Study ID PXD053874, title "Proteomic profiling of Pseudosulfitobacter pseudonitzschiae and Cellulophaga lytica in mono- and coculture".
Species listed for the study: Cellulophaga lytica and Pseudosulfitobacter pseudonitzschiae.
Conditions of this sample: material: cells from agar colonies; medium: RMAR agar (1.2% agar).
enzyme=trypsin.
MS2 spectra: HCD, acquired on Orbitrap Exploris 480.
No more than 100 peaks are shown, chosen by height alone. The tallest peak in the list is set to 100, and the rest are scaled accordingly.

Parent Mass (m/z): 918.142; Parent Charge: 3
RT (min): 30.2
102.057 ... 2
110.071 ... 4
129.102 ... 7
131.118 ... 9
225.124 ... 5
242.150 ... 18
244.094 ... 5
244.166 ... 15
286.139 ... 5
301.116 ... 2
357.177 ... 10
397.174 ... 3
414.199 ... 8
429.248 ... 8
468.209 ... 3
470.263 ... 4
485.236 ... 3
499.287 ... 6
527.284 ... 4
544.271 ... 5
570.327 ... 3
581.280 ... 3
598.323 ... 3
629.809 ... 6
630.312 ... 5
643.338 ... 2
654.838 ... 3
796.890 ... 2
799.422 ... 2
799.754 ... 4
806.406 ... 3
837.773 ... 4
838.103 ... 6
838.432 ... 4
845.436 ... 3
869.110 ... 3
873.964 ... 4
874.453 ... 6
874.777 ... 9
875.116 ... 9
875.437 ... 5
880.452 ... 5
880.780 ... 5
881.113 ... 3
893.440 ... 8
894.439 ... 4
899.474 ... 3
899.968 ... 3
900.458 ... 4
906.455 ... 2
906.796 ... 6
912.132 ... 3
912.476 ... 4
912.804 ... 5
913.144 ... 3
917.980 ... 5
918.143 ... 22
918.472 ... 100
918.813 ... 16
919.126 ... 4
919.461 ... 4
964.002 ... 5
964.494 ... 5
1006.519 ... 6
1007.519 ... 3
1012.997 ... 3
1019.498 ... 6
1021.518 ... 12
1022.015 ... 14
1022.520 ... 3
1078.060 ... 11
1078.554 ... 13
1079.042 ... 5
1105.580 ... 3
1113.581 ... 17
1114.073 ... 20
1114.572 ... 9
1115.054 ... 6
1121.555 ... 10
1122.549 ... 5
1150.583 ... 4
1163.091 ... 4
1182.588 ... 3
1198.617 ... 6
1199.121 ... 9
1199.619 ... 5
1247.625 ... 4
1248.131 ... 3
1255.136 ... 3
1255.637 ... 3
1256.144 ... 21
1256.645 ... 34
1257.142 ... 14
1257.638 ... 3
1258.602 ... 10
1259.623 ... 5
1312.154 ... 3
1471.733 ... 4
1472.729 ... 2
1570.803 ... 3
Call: IQDGLAIDEKVVNVHDISYVDNAPK (prob. 99%)
Mods: none | Elemental formula: C121H194N32O41 | Explained intensity: 63% | Bond coverage: 20 of 24 | Organism: Cellulophaga lytica | Precursor neutral mass: 2751.404 Da
Ions assigned: 102.057 -> immonium E, 110.071 -> immonium H, 129.102 -> y1-H2O, 225.124 -> b2-NH3, 242.150 -> b2, 244.094 -> internal QD, 244.166 -> y2, 286.139 -> internal DGL, 301.116 -> internal QDG, 357.177 -> b3, 397.174 -> b4-NH3, 414.199 -> b4, 429.248 -> y4, 499.287 -> a5, 527.284 -> b5, 544.271 -> y5, 570.327 -> a6, 598.323 -> b6, 629.809 -> y11++, 630.312 -> y11++ M+1, 643.338 -> y6, 799.422 -> y22+++, 799.754 -> y22+++ M+1, 806.406 -> y7, 873.964 -> b16++, 875.437 -> y8-H2O, 880.452 -> y24+++, 880.780 -> y24+++ M+1, 881.113 -> y24+++ M+2, 893.440 -> y8, 894.439 -> y8 M+1, 899.474 -> y16++, 899.968 -> y16++ M+1, 912.132 -> prec-H2O+++, 918.143 -> prec+++, 964.002 -> y17++, 1006.519 -> y9, 1007.519 -> y9 M+1, 1012.997 -> y18-NH3++, 1021.518 -> y18++, 1022.015 -> y18++ M+1, 1022.520 -> y18++ M+2, 1078.060 -> y19++, 1078.554 -> y19++ M+1, 1113.581 -> y20++, 1114.073 -> y20++ M+1, 1114.572 -> y20++ M+2, 1121.555 -> y10, 1122.549 -> y10 M+1, 1198.617 -> y22++, 1199.121 -> y22++ M+1, 1199.619 -> y22++ M+2, 1247.625 -> y23-NH3++, 1248.131 -> y23-NH3++ M+1, 1255.136 -> b23++, 1255.637 -> b23++ M+1, 1256.144 -> y23++, 1256.645 -> y23++ M+1, 1257.142 -> y23++ M+2, 1257.638 -> y23++ M+3, 1258.602 -> y11, 1471.733 -> y13, 1472.729 -> y13 M+1, 1570.803 -> y14